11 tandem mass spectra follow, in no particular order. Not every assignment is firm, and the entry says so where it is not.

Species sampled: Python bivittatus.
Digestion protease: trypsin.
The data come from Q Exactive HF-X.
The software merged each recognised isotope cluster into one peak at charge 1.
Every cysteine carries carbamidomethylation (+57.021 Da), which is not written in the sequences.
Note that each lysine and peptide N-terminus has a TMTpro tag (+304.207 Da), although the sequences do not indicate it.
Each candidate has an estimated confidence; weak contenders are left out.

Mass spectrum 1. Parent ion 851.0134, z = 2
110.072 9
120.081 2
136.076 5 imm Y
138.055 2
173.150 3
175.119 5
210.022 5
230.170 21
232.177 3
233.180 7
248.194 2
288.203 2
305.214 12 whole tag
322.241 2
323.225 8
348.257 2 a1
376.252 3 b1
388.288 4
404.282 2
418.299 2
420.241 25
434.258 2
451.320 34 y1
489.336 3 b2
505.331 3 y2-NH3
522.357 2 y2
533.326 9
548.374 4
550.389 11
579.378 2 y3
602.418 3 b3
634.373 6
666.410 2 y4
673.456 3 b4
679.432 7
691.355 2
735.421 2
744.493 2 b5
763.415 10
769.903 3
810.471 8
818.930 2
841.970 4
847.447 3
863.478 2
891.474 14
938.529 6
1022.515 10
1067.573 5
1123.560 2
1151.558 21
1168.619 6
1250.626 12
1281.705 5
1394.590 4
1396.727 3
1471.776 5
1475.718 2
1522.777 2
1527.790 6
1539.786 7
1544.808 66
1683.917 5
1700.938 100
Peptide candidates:
1) ALIAAQYSGAK (0.90)

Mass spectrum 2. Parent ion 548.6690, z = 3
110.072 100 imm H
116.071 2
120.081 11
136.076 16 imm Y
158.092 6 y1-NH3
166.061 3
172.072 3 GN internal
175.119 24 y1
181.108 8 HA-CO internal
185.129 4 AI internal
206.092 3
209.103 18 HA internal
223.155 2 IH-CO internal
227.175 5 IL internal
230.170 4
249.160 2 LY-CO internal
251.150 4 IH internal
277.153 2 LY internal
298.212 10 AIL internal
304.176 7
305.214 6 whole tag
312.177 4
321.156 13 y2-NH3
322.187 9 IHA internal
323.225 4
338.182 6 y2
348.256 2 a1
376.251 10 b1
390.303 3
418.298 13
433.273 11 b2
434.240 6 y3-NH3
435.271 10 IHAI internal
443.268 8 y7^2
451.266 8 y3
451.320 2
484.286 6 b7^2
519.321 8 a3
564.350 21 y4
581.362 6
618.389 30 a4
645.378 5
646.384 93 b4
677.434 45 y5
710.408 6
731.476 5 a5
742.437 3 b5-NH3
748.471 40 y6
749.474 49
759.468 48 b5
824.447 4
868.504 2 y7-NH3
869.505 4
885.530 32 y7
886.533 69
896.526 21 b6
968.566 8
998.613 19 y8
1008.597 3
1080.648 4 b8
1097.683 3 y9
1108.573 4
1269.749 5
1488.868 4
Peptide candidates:
1) AGNVIHAILLYR (0.99)

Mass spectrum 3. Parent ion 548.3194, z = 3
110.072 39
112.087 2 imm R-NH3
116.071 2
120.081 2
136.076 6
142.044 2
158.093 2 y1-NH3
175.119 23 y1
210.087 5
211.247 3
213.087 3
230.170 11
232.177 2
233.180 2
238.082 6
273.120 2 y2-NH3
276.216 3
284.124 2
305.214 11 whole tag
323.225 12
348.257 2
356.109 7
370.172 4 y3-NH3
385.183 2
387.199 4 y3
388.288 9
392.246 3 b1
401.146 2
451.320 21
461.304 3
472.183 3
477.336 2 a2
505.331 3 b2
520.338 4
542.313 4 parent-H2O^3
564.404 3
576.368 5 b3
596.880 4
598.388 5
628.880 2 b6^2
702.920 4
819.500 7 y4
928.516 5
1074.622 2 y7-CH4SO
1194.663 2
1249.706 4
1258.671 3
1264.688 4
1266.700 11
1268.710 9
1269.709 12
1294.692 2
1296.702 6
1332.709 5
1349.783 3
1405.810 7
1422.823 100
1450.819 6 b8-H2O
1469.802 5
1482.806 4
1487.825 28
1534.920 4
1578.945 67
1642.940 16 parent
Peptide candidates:
1) SLAM(+15.99)TKPDR (0.90)

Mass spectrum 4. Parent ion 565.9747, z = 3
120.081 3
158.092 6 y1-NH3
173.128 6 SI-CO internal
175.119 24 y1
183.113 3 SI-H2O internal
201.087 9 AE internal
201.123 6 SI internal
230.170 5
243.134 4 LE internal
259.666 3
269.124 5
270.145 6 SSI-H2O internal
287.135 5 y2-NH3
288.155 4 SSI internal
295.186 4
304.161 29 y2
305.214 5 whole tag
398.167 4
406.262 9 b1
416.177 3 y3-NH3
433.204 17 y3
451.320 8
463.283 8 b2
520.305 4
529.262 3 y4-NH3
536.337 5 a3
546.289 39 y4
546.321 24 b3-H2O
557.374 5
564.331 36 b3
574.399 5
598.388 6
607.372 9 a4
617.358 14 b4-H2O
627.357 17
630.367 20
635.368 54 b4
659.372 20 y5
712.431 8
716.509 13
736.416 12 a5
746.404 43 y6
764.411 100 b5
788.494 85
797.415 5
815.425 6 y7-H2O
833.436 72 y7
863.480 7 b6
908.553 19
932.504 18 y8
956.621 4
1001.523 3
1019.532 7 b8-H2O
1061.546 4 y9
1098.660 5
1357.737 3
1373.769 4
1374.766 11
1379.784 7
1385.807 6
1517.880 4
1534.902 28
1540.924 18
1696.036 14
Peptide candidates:
1) TGTAEVSSILEER (0.99)

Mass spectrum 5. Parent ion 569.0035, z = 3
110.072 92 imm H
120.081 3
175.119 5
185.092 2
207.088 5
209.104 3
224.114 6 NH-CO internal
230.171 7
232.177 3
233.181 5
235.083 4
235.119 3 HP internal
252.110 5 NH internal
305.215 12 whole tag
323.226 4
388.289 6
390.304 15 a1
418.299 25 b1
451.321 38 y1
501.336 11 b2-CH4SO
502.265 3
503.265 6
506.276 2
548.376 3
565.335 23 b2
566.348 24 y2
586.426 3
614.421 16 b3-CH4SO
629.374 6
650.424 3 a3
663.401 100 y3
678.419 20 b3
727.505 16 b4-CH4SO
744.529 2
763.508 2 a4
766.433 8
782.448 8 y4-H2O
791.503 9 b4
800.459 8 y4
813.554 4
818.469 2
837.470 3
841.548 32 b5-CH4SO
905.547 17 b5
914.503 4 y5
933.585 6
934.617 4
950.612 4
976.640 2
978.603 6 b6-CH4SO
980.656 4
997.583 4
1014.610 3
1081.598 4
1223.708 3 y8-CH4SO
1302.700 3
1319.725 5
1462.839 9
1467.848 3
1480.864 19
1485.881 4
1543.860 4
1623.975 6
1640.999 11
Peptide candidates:
1) IM(+15.99)ILNHPDK (0.50)
2) IM(+15.99)LLNHPDK (0.50)

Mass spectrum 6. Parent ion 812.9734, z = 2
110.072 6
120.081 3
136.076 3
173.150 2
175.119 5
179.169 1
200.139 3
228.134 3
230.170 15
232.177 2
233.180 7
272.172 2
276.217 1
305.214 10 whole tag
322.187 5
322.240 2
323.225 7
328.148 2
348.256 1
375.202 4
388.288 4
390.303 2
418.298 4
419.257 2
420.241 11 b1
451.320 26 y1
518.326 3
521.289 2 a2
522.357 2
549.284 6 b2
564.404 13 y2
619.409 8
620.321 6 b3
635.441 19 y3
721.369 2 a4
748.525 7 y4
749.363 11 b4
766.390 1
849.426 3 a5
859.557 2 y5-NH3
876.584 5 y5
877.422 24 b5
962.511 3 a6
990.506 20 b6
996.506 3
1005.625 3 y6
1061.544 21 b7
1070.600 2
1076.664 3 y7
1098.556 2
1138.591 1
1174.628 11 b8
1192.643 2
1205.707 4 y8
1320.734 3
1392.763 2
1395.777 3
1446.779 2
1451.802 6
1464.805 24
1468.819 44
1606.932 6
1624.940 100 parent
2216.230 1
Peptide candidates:
1) DEAEQIALK (0.50)
2) DEAEQLALK (0.50)

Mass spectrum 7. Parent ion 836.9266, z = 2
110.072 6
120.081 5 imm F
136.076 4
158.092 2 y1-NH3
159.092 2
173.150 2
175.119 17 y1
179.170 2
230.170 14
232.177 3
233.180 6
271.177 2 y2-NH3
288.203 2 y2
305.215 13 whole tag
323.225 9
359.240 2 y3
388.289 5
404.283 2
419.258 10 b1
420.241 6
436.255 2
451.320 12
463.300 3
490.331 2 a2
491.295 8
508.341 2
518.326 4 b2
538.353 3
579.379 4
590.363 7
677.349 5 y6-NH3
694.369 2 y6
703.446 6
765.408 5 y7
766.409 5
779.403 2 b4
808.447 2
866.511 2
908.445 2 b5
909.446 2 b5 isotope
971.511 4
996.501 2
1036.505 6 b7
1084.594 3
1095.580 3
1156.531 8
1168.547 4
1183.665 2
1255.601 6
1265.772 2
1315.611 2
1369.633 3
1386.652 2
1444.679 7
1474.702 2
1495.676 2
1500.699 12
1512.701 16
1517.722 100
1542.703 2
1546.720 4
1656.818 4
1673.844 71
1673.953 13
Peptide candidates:
1) NVCTEAGMFAIR (0.90)

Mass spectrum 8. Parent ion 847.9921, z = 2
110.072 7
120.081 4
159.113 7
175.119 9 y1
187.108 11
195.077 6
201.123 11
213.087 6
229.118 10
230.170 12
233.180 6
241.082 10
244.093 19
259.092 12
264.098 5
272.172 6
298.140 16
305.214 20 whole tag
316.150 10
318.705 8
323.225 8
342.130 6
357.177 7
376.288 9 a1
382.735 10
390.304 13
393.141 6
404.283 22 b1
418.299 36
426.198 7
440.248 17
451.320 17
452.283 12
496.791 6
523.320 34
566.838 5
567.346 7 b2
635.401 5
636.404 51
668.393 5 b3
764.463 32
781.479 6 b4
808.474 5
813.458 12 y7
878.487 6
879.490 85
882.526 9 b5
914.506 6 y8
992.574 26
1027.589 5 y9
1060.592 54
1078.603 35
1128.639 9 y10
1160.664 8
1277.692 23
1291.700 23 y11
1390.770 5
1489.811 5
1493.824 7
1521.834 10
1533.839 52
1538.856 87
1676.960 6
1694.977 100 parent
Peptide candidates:
1) VYTLTPLLSNNR (0.90)

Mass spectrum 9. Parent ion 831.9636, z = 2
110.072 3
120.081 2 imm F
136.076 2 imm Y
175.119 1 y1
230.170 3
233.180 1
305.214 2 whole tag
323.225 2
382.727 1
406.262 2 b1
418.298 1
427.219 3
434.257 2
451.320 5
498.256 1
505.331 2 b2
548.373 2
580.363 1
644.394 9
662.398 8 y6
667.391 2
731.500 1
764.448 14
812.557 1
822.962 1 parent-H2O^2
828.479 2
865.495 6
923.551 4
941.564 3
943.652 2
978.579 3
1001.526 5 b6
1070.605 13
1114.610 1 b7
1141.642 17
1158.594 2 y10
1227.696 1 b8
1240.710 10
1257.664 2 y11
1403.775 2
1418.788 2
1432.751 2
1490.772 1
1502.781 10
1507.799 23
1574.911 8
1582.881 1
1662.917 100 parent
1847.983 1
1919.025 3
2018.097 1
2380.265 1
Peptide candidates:
1) TVYAFDLLGFGR (0.90)

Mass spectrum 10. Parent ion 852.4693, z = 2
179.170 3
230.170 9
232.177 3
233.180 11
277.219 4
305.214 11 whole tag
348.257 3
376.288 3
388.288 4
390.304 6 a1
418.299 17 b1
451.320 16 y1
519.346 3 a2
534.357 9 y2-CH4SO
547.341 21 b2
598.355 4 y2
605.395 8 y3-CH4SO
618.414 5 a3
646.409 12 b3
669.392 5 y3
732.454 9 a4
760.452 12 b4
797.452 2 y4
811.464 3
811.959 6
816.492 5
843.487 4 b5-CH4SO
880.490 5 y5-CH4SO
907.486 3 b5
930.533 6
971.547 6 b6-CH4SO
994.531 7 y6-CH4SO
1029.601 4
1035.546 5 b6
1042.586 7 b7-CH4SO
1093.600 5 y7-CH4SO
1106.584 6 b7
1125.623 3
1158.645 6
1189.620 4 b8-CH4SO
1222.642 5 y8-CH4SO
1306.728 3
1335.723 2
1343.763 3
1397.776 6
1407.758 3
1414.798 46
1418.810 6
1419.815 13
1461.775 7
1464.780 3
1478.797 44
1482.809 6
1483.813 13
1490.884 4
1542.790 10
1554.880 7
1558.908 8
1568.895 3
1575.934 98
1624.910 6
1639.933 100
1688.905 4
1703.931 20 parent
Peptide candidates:
1) LEVNM(+15.99)QAM(+15.99)K (0.99)

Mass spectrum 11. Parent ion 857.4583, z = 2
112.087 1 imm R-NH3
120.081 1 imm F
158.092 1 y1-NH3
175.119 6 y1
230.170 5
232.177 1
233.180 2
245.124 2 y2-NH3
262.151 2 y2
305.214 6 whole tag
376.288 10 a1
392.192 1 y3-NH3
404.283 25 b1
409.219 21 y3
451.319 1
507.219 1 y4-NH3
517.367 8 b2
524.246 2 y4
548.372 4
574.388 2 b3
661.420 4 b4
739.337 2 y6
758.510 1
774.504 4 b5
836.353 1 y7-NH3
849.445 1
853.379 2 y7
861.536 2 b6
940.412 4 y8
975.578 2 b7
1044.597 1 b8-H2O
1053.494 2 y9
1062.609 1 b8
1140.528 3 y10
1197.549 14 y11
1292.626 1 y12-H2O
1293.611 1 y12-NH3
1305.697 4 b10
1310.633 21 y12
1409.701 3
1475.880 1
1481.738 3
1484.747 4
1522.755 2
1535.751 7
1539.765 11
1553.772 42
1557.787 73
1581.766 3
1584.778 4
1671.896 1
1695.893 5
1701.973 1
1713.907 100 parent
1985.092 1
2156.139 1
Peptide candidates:
1) VIGSLSNSQDFSR (0.99)